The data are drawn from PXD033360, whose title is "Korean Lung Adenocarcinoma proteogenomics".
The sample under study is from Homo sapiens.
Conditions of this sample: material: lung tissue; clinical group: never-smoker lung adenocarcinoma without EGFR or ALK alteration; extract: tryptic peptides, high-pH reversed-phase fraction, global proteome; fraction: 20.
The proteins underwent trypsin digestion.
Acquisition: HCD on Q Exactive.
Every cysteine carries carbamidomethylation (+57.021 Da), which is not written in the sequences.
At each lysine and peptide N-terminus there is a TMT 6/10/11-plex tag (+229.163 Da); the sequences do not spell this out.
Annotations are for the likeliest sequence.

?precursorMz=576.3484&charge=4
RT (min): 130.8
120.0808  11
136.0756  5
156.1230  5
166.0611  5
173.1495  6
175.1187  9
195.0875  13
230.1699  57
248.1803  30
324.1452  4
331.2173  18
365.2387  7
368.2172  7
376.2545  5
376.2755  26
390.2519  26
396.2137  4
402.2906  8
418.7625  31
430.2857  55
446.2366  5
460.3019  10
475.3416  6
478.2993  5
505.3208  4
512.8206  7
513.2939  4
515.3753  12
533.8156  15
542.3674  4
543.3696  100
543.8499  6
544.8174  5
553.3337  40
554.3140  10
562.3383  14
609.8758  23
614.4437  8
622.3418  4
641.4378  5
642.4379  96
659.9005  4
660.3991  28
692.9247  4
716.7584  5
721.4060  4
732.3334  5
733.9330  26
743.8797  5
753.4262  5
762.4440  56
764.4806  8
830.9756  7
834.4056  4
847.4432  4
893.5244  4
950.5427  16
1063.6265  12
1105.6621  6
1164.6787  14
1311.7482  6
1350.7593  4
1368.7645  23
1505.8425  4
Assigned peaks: 376.28 y1 +K | 505.32 y2 +E | 562.34 y3 +G | 460.30 y4++ +K | 1105.66 y6 +GE | 553.33 y6++ | 609.88 y7++ +L | 660.40 y8++ +T | 733.93 y9++ +F | 762.44 y10++ +G | 830.98 y11++ +H | 554.31 y11+++ | 331.22 b1 +T | 430.29 b2 +V | 543.37 b3 +I | 642.44 b4 +V | 390.25 b5++ +H | 418.76 b6++ +G | 544.82 y6-NH3++ | 533.82 b8-H2O++ | 402.29 a2 | 515.38 a3 | 614.44 a4 | 195.09 internal HG | 120.08 Imm-F | 230.17 whole tag
Likeliest peptide: TVIVHGFTLGEKGEK (prob. 99%)
Modified residues: only the fixed ones | Calculated mass: 2301.3665 Da | Mass error: -0.9 ppm | Intensity explained: 73% | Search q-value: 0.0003 | Protein: Isoleucine--tRNA ligase, mitochondrial (IARS2, Q9NSE4) | Location: 650-664 | Taxon: Homo sapiens | Observed mass: 2301.364 Da | Order not shown by the fragments: G10-E11